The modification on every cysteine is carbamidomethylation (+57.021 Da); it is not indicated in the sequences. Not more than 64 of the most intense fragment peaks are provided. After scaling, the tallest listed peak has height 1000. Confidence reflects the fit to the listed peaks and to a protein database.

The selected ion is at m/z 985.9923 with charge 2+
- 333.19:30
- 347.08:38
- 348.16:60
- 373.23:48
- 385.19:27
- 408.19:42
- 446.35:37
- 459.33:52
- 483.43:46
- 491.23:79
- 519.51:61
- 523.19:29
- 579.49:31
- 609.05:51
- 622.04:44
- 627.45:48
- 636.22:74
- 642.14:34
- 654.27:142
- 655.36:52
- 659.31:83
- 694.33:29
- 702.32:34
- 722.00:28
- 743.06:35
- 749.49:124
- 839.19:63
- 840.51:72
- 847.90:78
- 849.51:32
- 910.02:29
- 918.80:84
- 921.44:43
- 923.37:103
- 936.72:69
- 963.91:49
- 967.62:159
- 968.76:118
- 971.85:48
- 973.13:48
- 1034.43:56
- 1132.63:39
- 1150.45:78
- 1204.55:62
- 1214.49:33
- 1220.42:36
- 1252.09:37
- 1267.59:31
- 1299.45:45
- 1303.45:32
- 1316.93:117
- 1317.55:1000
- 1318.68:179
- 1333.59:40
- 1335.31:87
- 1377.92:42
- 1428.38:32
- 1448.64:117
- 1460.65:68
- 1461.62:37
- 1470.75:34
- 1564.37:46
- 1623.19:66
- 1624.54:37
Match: LYAYE[+14.0157]PADTALLLDNM[+15.9949]K
How sure: high
Elemental formula: C89H139N19O29S
Precursor error: -0.3 ppm
Intensity explained: 45%
Bonds covered: 8 of 16
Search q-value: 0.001
Protein: Anterior gradient protein 2 homolog (AGR2, O95994)
Position in protein: 149-165
Observed mass: 1969.970 Da
Residues the ladder does not order: L1-Y2, P6-D8, T9-L11, N15-K17
Explained peaks: 348.16 (b(3)), 408.19 (y(3)), 523.19 (y(4)), 654.27 (b(5)), 655.36 (b(5) 13C), 659.31 (y(12) 2+), 749.49 (y(6)), 847.90 (y(15) 2+), 1034.43 (y(9)), 1204.55 (b(11)-H2O), 1317.55 (y(12)), 1318.68 (y(12) 13C), 1448.64 (b(13)), 1460.65 (y(13)), 1461.62 (y(13) 13C)

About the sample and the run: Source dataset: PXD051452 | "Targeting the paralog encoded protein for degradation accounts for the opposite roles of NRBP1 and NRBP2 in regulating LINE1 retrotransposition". Source species: Homo sapiens. Digestion was done with trypsin. Fragments were measured at unit resolution, so match them within 0.5 m/z.